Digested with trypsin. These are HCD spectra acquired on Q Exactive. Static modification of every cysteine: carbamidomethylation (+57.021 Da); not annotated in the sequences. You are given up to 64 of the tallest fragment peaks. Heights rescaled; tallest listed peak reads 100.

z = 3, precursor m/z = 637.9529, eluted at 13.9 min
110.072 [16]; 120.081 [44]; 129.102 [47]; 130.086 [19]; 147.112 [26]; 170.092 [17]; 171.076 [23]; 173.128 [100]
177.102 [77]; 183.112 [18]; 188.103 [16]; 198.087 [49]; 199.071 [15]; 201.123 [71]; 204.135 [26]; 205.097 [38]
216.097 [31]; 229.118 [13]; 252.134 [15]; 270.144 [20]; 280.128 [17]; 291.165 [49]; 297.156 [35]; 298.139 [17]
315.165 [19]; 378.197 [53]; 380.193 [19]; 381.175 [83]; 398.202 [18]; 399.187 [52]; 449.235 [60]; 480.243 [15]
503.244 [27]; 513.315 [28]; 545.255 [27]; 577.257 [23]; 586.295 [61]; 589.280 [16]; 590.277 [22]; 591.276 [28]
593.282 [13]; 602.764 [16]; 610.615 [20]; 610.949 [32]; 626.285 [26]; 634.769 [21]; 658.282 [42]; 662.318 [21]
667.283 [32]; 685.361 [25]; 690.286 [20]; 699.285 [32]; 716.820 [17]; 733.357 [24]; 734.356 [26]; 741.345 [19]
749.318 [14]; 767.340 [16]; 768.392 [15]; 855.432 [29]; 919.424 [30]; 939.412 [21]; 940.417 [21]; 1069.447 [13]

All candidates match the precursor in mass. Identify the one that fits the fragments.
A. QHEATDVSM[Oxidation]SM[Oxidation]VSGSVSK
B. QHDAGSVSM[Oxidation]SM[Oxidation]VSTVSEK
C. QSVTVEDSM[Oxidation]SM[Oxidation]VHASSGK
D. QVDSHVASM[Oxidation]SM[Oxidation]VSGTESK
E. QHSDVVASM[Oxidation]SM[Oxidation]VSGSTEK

Candidate C. The matched b and y ions number 2 for A, 1 for B, 13 for C, 1 for D and 1 for E.

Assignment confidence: 0.99
Annotated peaks:
- 586.30: y6
- 449.24: y5
- 378.20: y4
- 399.19: b4-NH3
- 291.17: y3
- 198.09: b2-H2O
- 129.10: y1-H2O
- 297.16: b3-H2O
- 667.28: y13-CH4SO(2+)
- 699.29: y13(2+)
- 216.10: b2
- 919.42: y9
- 855.43: y9-CH4SO
- 545.26: y11-CH4SO(2+)
- 147.11: y1
- 204.14: y2
- 685.36: y7
- 577.26: y11(2+)
- 634.77: y12(2+)
- 690.29: y13-H2O(2+)
- 315.17: b3
- 741.35: b7-H2O
- 130.09: y1-NH3
- 398.20: b4-H2O
- 298.14: b3-NH3
- 602.76: y12-CH4SO(2+)
- 110.07: immonium H
- 188.10: a2
- 199.07: b2-NH3